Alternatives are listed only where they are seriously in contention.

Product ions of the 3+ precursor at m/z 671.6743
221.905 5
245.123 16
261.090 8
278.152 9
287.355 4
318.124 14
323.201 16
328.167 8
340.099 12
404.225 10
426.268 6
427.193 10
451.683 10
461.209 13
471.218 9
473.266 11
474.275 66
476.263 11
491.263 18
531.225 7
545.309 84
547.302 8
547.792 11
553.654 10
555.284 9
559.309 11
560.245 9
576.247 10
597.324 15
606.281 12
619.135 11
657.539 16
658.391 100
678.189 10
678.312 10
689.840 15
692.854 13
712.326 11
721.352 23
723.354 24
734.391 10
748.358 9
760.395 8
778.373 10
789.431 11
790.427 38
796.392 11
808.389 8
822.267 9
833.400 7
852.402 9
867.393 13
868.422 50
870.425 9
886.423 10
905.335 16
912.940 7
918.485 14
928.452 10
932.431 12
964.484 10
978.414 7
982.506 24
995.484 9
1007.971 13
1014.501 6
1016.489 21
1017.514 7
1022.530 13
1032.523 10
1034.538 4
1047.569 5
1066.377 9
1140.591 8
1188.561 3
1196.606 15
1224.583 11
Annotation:
* 658.39 = y6
* 545.31 = y5
* 474.28 = y4
* 868.42 = b8
* 721.35 = b7
* 491.26 = b5
* 918.49 = y8
* 1224.58 = b11
* 796.39 = y14-H2O++
* 789.43 = y7
* 404.23 = b4
* 964.48 = b9-NH3
* 1032.52 = y9
* 678.31 = b12++
* 870.43 = y15-NH3++
* 278.15 = y2
* 328.17 = PVM internal
* 261.09 = EM internal
* 1014.50 = y9-H2O
Sequence: KAGFSETFLNEMIAPVMK 0.99
Calculated mass: 2012.0111 Da
Mass error: -5.0 ppm
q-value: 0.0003
From protein: Prenylcysteine oxidase 1 (Pcyox1, Q9CQF9)
Precursor neutral mass: 2012.001 Da

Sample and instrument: Sample origin: Mus musculus. Sample details: material: sperm from caudal epididymis; time: 8 weeks old; multiplexed genotypes: Tmem232 knockout and wild type. Proteolysis: trypsin. Mass spectrometer used: timsTOF Pro. The peak lists were processed by MaxQuant, which moves fragments of known charge to their 1+ m/z.